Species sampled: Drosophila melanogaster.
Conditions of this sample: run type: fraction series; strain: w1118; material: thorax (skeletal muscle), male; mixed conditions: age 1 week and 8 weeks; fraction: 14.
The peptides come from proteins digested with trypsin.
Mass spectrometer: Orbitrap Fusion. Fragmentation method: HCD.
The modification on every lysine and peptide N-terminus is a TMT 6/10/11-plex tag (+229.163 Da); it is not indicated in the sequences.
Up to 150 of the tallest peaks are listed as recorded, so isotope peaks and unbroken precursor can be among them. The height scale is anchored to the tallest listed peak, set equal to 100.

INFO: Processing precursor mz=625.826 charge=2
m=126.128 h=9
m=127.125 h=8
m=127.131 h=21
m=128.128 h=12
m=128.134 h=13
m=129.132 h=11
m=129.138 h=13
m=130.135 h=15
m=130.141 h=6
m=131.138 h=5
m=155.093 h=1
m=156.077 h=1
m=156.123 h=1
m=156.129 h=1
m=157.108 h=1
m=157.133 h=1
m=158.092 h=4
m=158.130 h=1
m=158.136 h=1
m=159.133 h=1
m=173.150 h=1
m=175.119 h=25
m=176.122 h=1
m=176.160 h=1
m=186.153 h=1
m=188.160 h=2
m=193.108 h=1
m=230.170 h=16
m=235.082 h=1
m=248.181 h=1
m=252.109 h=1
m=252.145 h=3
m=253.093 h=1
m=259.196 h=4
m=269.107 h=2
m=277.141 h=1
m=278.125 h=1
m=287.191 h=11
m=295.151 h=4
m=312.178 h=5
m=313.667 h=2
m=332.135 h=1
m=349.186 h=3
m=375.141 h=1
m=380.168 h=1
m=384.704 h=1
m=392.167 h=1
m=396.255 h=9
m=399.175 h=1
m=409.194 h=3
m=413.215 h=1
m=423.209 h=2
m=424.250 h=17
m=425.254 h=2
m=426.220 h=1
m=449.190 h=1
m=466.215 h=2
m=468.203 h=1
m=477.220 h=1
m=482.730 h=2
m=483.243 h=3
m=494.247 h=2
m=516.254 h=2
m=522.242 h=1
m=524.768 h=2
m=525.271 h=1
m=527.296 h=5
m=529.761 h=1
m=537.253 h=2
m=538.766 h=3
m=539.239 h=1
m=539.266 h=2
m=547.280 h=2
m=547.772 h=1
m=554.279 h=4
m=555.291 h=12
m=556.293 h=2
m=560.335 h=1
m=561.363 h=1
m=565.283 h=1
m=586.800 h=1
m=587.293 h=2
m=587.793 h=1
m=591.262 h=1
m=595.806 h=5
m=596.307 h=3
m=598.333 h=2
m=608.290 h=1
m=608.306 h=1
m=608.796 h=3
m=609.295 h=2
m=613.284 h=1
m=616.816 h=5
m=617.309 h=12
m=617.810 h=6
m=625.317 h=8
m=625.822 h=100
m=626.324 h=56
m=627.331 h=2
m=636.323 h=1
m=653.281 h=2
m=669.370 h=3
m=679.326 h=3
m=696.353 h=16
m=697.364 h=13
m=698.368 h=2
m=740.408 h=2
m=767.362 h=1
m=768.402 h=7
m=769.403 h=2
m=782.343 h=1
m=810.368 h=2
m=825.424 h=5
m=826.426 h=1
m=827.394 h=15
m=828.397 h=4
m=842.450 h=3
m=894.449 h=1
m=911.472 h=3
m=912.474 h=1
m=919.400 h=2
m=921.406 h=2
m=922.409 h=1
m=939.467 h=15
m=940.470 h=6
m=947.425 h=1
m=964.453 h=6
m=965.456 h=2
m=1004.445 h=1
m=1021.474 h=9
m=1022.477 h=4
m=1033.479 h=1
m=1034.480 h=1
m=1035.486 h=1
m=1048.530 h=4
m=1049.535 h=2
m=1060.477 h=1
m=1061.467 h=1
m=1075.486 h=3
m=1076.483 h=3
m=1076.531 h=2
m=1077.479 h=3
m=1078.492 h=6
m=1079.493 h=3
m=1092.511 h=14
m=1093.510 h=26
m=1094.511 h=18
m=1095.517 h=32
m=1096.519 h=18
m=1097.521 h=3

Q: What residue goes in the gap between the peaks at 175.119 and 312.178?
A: Delta = 137.059; match: histidine (H) (residue mass 137.059).

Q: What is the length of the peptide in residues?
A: Residue count: 10.

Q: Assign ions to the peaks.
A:
reporter ion: 126.128
reporter ion: 127.125
reporter ion: 127.131
reporter ion: 128.128
reporter ion: 128.134
reporter ion: 129.132
reporter ion: 129.138
reporter ion: 130.135
reporter ion: 130.141
reporter ion: 131.138
y1-H2O: 157.108
y1-NH3: 158.092
y1: 175.119
y1 13C: 176.122
cleaved tag: 230.170
NH internal: 252.109
a1: 259.196
HM internal: 269.107
b1: 287.191
y2-NH3: 295.151
y2: 312.178
b5++: 349.186
AGNH internal: 380.168
b6++: 384.704
a2: 396.255
y3-NH3: 409.194
b7++: 413.215
b2: 424.250
b2 13C: 425.254
y3: 426.220
y4-NH3: 466.215
y9++: 482.730
y4: 483.243
a3: 527.296
b9-H2O++: 529.761
y5-NH3: 537.253
b9++: 538.766
b9++ 13C: 539.266
y5: 554.279
b3: 555.291
b3 13C: 556.293
y6-NH3: 608.290
prec-H2O++: 616.816
prec-NH3++: 617.309
prec-NH3++ 13C: 617.810
prec++: 625.822
prec++ 13C: 626.324
y7-NH3: 679.326
y7: 696.353
a6: 740.408
b6: 768.402
b6 13C: 769.403
y8-NH3: 810.368
b7: 825.424
b7 13C: 826.426
y8: 827.394
y8 13C: 828.397
a8: 911.472
a8 13C: 912.474
b8: 939.467
b8 13C: 940.470
y9-NH3: 947.425
y9: 964.453
y9 13C: 965.456
a9: 1048.530
a9 13C: 1049.535
b9: 1076.531

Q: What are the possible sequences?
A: GHMAAAGNHR, 0.90